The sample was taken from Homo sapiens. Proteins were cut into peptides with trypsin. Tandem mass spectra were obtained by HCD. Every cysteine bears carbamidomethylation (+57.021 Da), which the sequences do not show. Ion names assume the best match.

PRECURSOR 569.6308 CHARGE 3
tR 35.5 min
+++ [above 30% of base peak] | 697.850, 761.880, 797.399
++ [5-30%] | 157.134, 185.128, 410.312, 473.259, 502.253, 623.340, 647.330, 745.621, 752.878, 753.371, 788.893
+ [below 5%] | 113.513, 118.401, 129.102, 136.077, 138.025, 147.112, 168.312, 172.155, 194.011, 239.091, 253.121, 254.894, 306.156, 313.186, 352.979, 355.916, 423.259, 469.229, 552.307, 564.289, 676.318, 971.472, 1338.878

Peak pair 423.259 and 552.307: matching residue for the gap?
A residue mass of 129.043, that of glutamate (E), matches the observed gap of 129.048.

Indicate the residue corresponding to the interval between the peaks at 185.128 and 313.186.
The gap is 128.058, which matches glutamine (Q), residue mass 128.059.

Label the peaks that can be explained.
147.112 y1, 423.259 y3, 552.307 y4, 623.340 y5, 647.330 y11²⁺, 697.850 y12²⁺, 761.880 y13²⁺, 797.399 y14²⁺, 185.128 b2, 313.186 b3, 129.102 y1-H2O, 752.878 y13-H2O²⁺, 753.371 y13-NH3²⁺, 788.893 y14-NH3²⁺, 157.134 a2, 136.077 immonium Y

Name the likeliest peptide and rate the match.
IAQTARDDNVAEYLK, 0.99

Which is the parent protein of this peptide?
Transmembrane and coiled-coil domains protein 1 (TMCC1, O94876), residues 250 to 264.

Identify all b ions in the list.
b2 and b3.

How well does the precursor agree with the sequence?
Error in ppm: +4.1 (calculated m/z 569.6284).